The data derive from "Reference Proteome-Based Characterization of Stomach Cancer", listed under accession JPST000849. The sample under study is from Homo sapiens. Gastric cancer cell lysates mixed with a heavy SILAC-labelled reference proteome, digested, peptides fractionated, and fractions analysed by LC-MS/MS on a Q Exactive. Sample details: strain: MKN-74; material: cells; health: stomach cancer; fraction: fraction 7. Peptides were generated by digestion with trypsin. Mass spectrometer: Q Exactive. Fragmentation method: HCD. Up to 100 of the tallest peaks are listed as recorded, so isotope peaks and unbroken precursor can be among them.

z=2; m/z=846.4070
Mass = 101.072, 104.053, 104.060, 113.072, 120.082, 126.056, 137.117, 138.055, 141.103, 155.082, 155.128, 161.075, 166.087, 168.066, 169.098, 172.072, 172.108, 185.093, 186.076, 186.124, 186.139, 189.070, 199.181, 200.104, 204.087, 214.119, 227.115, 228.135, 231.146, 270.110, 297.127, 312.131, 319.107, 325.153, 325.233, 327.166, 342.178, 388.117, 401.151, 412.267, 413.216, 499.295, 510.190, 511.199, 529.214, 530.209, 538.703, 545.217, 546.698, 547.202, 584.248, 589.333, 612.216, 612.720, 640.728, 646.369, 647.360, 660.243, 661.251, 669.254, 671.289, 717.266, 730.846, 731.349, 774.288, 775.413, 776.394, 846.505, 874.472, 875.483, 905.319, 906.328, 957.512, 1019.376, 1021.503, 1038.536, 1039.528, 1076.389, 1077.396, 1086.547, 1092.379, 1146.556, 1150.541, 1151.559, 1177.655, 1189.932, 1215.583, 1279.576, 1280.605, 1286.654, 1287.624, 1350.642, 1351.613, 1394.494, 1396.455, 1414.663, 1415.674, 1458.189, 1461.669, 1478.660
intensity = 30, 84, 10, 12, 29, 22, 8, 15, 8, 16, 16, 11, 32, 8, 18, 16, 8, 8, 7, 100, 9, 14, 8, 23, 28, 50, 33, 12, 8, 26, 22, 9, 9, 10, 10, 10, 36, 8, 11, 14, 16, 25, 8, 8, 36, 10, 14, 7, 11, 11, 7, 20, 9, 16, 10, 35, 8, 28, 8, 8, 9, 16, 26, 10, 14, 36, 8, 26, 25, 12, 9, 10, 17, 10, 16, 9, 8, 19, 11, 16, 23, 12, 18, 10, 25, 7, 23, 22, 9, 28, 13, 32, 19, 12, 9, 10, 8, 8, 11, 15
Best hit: NVQAEEM[Oxidation]VEFSSGLK[Label:13C(6)15N(2)]
ID confidence: very strong, 99%
Modified residues: oxidation on M7 and a heavy SILAC label on K15
Elemental formula: C65[13C]6H114N16[15N]2O27S
Theoretical neutral mass: 1690.7964 Da
Explained intensity: 40%
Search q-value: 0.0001
Source protein: ATP synthase F(1) complex subunit alpha, mitochondrial (ATP5F1A, P25705)
Residues: 89-103
Measured neutral mass: 1690.799 Da
Fragment ions:
186.124 a2
104.053 immonium M
214.119 b2
342.178 b3
775.413 y7
646.369 y6
1350.642 y12
101.072 immonium Q
120.082 immonium F
730.846 y13-H2O++
499.295 y5
874.472 y8
1279.576 y11
1150.541 y10
957.512 y9-CH4SO
155.128 y1
1021.503 y9
413.216 b4
412.267 y4
875.483 y8 M+1
1461.669 y13-NH3
325.233 y3
731.349 y13-H2O++ M+1
325.153 b3-NH3
671.289 b6
137.117 y1-H2O